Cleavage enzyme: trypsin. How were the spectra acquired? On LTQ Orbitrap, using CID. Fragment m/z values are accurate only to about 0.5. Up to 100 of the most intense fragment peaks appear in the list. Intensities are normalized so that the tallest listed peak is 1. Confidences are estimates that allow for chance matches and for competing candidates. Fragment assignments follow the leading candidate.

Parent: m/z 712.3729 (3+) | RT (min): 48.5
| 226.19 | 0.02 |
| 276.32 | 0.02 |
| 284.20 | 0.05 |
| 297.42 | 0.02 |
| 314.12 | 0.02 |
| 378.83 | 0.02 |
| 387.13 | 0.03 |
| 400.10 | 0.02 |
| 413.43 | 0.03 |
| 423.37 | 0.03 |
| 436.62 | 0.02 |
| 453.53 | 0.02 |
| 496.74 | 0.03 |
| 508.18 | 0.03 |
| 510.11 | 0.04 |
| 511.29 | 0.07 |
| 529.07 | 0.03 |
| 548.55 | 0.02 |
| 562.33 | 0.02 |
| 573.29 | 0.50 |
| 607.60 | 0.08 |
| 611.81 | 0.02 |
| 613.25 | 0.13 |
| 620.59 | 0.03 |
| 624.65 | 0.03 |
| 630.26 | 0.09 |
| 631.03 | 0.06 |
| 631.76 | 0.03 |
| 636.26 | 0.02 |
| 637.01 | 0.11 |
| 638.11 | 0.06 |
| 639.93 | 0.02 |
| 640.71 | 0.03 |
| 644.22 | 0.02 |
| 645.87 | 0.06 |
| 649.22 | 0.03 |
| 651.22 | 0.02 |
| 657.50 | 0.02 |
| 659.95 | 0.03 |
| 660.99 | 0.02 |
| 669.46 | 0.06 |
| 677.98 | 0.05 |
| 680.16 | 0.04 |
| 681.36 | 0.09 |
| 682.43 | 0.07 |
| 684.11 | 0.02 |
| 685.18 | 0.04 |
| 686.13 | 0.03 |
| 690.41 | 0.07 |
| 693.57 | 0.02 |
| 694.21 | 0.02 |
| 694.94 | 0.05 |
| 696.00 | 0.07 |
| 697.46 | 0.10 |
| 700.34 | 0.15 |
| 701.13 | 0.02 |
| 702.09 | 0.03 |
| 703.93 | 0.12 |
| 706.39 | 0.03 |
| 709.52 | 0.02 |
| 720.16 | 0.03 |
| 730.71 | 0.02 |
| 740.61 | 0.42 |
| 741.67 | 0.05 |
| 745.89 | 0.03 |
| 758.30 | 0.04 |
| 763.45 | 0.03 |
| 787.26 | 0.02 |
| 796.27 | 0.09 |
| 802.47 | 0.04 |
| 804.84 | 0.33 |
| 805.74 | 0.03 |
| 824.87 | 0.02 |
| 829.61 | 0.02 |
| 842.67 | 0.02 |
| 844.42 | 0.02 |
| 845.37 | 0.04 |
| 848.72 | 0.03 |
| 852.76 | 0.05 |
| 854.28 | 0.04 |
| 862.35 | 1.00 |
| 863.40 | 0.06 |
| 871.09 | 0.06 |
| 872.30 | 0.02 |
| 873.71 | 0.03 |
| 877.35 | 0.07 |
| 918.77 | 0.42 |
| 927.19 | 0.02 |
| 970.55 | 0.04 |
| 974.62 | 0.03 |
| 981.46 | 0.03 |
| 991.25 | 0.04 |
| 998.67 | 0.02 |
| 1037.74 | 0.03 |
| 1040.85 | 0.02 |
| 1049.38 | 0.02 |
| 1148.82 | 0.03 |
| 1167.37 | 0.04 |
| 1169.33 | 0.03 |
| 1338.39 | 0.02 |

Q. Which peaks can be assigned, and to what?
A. 669.46 y5; 573.29 y10++; 630.26 y11++ +D; 804.84 y14++ +QGY; 862.35 y15++ +D; 918.77 y16++ +I; 413.43 b4; 796.27 y14-NH3++; 740.61 y6 or y13++

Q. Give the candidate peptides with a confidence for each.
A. EAVIDQGYDPSYGARPLKR
Certainty: very likely, 95%

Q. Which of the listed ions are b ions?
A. b4.